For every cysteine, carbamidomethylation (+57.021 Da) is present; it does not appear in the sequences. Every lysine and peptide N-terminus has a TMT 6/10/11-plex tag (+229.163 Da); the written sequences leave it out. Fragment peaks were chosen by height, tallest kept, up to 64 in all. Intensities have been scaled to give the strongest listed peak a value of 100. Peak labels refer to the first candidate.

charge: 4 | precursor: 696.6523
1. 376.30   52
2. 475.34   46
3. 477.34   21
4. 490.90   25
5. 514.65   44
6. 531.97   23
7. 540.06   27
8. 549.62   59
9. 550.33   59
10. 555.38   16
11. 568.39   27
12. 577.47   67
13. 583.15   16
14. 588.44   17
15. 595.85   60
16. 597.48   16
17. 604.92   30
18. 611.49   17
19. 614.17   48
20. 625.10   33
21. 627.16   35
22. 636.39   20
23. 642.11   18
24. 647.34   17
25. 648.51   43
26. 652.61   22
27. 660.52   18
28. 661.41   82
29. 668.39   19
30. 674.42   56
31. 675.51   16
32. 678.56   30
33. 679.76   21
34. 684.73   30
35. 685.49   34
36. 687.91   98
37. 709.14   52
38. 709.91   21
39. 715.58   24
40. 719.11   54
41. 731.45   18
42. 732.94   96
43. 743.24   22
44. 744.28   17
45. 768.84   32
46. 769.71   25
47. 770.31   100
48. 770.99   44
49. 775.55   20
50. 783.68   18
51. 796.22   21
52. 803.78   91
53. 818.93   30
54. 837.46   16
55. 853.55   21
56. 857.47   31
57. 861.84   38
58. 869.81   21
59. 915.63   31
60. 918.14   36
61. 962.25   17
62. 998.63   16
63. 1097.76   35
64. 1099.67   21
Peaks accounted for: y1+ at 376.30, b6++ or y4++ at 475.34, y2+ at 477.34, y5++ at 531.97, b7++ at 540.06, b8++ at 568.39, y6++ at 597.48, b9++ at 625.10, b10++ at 674.42, y9++ or y16+++ at 768.84, b12++ at 796.22, b17+++ at 803.78, y11++ at 853.55, b13++ at 861.84, y12++ or b14++ at 918.14
Best match: HLQIDIEGLVDQMIDKTK (confidence 0.99)
PTMs: only the fixed ones
Matched intensity: 24%

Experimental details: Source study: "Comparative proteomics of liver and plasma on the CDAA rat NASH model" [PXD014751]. The biological source of the sample is Rattus norvegicus. Sample conditions: strain: Han Wistar (RjHan:WI); time: 12 weeks on diet; diet: CDAA and CSAA animals mixed in one TMT plex. Protein digestion was performed with trypsin. Run on Orbitrap Fusion Lumos, fragmented with CID. Low-resolution MS/MS; allow 0.5 m/z on fragment masses.